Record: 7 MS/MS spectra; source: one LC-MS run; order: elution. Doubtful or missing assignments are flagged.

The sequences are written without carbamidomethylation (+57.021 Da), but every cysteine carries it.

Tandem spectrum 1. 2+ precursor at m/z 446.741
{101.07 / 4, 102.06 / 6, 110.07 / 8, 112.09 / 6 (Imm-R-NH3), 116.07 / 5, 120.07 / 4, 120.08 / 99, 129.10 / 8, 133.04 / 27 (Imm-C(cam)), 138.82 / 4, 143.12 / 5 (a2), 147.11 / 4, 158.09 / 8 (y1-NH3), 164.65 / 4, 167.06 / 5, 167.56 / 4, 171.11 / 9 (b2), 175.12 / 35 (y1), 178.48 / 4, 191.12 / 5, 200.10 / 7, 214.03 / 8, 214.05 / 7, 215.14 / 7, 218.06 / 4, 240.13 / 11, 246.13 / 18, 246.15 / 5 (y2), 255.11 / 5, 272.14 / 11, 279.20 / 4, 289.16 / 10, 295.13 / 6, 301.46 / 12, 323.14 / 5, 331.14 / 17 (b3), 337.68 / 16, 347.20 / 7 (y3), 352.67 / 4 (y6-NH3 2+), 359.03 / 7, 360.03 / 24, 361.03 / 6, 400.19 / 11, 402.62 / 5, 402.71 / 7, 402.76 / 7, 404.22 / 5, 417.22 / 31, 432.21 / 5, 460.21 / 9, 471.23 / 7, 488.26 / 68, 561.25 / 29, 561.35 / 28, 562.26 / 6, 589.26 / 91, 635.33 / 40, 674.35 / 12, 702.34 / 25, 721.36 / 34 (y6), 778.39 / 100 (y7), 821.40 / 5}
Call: IGCITTAR selected as M+1
P(correct): 99%
Bond coverage: 6 of 7

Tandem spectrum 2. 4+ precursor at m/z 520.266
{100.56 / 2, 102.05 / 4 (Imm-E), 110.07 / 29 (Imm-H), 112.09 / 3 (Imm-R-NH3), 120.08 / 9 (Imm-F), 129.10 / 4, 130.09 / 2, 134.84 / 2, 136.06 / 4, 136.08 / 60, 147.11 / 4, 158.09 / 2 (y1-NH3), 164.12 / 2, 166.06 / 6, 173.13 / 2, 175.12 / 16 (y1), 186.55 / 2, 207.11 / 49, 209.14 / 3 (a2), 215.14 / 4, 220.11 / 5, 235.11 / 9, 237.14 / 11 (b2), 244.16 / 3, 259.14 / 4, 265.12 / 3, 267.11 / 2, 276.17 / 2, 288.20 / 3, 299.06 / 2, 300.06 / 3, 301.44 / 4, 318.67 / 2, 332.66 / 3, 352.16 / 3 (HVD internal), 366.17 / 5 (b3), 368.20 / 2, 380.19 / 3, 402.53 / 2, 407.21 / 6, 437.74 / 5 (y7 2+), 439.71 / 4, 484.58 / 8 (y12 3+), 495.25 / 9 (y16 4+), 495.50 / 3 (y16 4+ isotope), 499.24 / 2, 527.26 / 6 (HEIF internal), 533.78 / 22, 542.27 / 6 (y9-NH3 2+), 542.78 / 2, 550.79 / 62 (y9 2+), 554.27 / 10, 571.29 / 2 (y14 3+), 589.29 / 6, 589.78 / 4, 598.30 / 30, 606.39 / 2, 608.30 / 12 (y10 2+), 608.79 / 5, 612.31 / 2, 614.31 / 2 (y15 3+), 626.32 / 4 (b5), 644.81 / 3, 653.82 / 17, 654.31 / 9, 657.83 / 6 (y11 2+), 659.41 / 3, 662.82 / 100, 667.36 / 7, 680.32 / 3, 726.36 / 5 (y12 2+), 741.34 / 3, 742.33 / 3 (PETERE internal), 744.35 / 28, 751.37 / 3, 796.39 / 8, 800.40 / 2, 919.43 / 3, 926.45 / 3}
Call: VHEIFHVDPETEREIAR selected as M+1
P(correct): 99%
Bond coverage: 9 of 16

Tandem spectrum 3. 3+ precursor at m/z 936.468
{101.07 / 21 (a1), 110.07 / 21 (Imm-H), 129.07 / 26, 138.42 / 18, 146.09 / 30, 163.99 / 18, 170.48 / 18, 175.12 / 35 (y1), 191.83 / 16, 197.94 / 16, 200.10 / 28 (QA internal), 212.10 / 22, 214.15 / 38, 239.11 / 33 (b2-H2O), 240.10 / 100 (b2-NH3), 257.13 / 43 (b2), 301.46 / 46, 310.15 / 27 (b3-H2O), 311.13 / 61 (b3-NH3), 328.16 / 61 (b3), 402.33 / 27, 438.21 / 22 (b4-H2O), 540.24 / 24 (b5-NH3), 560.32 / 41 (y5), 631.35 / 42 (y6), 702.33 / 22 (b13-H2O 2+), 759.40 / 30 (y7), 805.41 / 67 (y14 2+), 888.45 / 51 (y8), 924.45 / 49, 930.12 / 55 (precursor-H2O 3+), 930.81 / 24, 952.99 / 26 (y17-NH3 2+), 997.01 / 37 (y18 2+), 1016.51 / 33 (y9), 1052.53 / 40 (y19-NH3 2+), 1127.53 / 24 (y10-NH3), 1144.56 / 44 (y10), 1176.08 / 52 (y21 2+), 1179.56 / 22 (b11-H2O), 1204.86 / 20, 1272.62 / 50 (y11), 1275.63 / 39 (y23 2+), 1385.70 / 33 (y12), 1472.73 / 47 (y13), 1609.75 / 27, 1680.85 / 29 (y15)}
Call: QQAQTEQAQLAHSLQQQEQASQGLR selected as M+1
P(correct): 99%
Bond coverage: 16 of 24

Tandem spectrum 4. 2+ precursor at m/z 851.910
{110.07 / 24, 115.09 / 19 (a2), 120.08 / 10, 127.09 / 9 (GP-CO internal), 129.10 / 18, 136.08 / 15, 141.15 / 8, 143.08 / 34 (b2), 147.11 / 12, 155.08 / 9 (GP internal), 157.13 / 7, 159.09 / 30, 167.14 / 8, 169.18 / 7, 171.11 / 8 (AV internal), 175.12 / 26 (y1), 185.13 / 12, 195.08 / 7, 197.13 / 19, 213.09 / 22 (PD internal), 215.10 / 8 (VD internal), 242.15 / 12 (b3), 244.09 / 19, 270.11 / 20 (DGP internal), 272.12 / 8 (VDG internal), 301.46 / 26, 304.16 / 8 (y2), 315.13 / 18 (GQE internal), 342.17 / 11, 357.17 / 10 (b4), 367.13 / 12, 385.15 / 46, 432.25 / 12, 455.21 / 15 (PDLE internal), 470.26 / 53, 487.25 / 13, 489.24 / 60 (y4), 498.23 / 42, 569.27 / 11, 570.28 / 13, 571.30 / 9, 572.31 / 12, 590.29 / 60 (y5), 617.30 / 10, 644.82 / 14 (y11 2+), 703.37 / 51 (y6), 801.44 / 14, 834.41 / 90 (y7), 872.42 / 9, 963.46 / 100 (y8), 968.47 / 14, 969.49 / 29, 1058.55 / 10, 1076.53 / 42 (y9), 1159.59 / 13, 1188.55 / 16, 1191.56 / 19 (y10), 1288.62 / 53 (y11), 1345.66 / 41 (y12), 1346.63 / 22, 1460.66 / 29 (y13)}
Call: AAVDGPDLEMLTGQER selected as M+1
P(correct): 99%
Bond coverage: 13 of 15

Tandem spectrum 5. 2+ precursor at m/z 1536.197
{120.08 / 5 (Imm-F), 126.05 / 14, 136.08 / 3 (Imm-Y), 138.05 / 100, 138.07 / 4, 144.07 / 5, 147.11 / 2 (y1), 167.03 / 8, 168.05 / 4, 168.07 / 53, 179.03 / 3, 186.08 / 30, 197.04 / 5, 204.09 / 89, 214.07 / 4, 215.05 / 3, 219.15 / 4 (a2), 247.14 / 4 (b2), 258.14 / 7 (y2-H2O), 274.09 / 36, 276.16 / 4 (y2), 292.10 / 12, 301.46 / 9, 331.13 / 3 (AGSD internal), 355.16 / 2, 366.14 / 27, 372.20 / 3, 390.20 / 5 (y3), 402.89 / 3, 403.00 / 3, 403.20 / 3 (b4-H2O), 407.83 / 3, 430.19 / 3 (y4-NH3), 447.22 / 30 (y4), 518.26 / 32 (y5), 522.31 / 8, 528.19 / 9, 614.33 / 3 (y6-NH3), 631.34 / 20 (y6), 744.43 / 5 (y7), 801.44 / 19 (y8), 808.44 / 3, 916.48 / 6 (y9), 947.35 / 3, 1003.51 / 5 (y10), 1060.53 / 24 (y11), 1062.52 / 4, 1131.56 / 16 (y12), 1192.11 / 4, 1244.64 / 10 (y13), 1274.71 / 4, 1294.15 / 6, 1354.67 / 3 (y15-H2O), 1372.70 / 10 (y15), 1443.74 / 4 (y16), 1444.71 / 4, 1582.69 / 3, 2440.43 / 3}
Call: FVSSSSSGGYGGGYGGGYAGALAGSDGLLAGNEK selected as M+1
P(correct): 90%
Bond coverage: 16 of 33

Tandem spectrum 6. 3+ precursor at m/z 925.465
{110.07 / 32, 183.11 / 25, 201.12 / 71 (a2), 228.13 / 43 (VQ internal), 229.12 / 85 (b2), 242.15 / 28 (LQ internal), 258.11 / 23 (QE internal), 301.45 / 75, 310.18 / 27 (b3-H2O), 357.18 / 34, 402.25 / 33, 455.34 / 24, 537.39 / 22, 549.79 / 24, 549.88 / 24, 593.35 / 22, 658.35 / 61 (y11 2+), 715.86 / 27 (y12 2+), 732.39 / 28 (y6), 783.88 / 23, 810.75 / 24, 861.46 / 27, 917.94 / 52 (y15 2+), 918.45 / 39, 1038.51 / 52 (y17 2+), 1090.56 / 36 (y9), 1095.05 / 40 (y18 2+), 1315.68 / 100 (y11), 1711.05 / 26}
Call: EVVQEILQFQEDPQTKEEVESLR selected as M+1
P(correct): 85%
Bond coverage: 8 of 22

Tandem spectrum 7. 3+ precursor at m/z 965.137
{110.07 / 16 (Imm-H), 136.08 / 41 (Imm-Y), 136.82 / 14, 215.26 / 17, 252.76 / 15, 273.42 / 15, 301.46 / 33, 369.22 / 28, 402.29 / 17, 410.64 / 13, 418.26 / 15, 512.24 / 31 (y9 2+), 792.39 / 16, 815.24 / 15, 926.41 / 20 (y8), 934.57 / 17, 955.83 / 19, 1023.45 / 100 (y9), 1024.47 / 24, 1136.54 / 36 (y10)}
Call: EELVHSLGGFLDCSLVLPPSDTYSEK selected as M+1
P(correct): 60%

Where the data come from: Sample organism: Sus scrofa domesticus. Protease: trypsin. Spectra were recorded on Q Exactive HF using HCD fragmentation.